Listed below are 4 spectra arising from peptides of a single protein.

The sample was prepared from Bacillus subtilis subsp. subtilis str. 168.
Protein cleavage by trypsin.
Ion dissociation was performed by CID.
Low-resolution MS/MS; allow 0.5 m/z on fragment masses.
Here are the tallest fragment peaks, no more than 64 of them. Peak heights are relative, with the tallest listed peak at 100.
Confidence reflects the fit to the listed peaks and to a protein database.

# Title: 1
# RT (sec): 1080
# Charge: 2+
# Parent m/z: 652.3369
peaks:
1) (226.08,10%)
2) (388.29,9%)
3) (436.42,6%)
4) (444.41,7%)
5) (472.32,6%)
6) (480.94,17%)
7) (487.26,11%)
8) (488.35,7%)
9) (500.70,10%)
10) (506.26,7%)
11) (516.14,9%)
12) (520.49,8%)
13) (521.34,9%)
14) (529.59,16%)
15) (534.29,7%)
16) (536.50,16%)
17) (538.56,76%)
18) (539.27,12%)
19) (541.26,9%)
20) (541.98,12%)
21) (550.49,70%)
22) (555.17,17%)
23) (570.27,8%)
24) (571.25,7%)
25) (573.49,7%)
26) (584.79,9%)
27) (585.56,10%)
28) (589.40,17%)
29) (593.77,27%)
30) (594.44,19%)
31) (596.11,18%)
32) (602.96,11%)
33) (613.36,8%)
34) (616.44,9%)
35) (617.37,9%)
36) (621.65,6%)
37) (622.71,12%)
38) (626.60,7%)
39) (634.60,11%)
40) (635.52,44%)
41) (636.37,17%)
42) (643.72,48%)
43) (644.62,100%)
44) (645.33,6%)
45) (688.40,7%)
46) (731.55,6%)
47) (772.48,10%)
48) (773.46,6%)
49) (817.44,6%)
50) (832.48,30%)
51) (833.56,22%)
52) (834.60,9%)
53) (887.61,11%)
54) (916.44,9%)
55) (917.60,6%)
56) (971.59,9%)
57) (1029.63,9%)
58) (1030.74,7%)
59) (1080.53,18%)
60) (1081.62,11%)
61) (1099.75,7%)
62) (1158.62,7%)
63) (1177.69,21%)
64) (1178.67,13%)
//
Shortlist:
* IDDKTDEVIQK (99%)
Fragment matches:
y3: 388.29
a4: 444.41
b4: 472.32
y8++: 480.94
y4: 487.26
y9++: 538.56
b5-H2O: 555.17
b5: 573.49
y10++: 596.11
y5: 616.44
prec-H2O++: 643.72
b6: 688.40
y6: 731.55
b7: 817.44
y7: 832.48
b8: 916.44
b8 isotope: 917.60
b9: 1029.63
b9 isotope: 1030.74

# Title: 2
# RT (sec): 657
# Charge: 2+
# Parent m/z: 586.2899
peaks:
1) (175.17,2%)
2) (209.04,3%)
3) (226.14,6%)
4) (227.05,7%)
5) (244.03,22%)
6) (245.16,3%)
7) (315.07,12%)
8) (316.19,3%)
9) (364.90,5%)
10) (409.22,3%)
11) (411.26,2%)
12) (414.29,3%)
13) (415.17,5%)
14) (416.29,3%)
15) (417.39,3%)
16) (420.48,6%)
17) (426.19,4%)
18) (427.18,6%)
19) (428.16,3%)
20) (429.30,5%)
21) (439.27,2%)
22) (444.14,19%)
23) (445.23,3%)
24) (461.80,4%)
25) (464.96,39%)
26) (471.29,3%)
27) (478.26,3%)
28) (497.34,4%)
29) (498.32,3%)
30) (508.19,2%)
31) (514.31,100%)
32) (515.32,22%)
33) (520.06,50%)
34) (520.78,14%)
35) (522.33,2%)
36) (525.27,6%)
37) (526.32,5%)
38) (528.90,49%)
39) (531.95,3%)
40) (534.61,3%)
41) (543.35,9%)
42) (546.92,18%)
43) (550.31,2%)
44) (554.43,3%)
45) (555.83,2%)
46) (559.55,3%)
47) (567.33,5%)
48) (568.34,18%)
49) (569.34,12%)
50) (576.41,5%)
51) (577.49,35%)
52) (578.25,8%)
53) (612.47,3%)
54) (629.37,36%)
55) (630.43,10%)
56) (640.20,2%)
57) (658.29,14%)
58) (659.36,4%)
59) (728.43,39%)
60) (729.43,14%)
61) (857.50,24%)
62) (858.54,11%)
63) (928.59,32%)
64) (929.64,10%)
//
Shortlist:
* DQAEVDPNKR (99%)
Fragment matches:
y1: 175.17
b2-H2O: 226.14
b2-NH3: 227.05
b2: 244.03
b3: 315.07
b4-H2O: 426.19
b4-NH3: 427.18
y7++: 429.30
b4: 444.14
b4 isotope: 445.23
y8++: 464.96
y4-NH3: 497.34
y4: 514.31
y4 isotope: 515.32
b5-H2O: 525.27
y9++: 528.90
b5: 543.35
prec-H2O++: 577.49
y5: 629.37
y5 isotope: 630.43
b6-H2O: 640.20
b6: 658.29
b6 isotope: 659.36
y6: 728.43
y6 isotope: 729.43
y7: 857.50
y7 isotope: 858.54
y8: 928.59
y8 isotope: 929.64

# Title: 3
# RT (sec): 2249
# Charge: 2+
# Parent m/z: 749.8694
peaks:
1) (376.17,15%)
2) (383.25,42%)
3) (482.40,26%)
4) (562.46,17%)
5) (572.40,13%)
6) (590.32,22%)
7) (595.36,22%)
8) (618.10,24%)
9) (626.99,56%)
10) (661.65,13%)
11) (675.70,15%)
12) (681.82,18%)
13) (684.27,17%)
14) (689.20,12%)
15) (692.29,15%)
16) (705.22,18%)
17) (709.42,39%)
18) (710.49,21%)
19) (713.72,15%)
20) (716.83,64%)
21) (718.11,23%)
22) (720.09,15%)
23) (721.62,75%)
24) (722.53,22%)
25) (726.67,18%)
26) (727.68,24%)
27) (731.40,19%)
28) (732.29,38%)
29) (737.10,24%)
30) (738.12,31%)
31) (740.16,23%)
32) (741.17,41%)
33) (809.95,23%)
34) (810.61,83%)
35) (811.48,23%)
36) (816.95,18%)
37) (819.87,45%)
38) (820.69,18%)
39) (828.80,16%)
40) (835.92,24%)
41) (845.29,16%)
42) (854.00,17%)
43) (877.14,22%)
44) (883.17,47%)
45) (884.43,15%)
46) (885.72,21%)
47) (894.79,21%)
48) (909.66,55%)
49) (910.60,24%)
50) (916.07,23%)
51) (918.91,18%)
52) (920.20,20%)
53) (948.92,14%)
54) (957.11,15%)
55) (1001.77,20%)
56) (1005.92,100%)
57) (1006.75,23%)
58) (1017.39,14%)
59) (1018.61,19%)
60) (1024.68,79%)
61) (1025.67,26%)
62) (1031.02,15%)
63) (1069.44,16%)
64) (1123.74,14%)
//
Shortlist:
* MDEVDVTNLVAHR (99%)
Fragment matches:
b3: 376.17
y3: 383.25
y4: 482.40
y10++ or a5: 562.46
b5-H2O: 572.40
b5: 590.32
y5: 595.36
y11++: 626.99
y6: 709.42
y6 isotope: 710.49
prec-H2O++: 741.17
y7: 810.61
y7 isotope: 811.48
y8: 909.66
y8 isotope: 910.60
y9: 1024.68
y9 isotope: 1025.67
y10: 1123.74

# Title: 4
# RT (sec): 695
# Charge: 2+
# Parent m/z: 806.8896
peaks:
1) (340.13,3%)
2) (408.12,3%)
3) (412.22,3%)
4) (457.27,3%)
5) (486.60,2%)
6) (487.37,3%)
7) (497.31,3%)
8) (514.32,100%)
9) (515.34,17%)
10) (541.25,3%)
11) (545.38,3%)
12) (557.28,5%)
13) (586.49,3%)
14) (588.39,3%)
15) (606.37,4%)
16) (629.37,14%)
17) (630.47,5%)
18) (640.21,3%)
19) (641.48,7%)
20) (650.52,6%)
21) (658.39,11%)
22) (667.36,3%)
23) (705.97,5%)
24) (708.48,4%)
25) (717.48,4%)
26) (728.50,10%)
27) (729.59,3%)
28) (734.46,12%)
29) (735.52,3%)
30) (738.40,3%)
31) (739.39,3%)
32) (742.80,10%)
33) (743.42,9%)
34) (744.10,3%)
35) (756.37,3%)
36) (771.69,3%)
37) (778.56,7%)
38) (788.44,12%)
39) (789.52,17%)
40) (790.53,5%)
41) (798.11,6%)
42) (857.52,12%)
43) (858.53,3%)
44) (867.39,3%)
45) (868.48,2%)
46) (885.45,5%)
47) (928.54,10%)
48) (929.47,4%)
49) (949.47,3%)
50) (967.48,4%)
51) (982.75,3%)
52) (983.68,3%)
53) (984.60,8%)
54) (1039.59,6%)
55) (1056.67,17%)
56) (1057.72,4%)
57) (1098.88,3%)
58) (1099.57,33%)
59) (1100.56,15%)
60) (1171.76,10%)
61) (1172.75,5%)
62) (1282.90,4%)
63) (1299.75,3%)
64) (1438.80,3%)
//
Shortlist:
* GAGQQDQAEVDPNKR (99%)
Fragment matches:
y4-NH3: 497.31
y4: 514.32
y4 isotope: 515.34
b6: 557.28
y10++: 586.49
y5: 629.37
y5 isotope: 630.47
y11++: 650.52
b7-H2O: 667.36
y6: 728.50
y6 isotope: 729.59
b8-H2O: 738.40
y13++: 742.80
b8: 756.37
y14++: 778.56
prec-H2O++: 798.11
y7: 857.52
y7 isotope: 858.53
b9-H2O: 867.39
b9: 885.45
y8: 928.54
y8 isotope: 929.47
b10-NH3: 967.48
b10: 984.60
y9-NH3: 1039.59
y9: 1056.67
y9 isotope: 1057.72
b11: 1099.57
b11 isotope: 1100.56
y10: 1171.76
y10 isotope: 1172.75
y11: 1299.75
b14: 1438.80

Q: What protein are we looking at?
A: Dihydrolipoyllysine-residue acetyltransferase component of pyruvate dehydrogenase complex (pdhC, P21883).

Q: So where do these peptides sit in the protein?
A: GAGQQDQAEVDPNKR (125-139), DQAEVDPNKR (130-139), MDEVDVTNLVAHR (241-253), IDDKTDEVIQK (291-301).

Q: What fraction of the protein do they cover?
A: The peptides include 39 of the 442 residues of the protein (9%).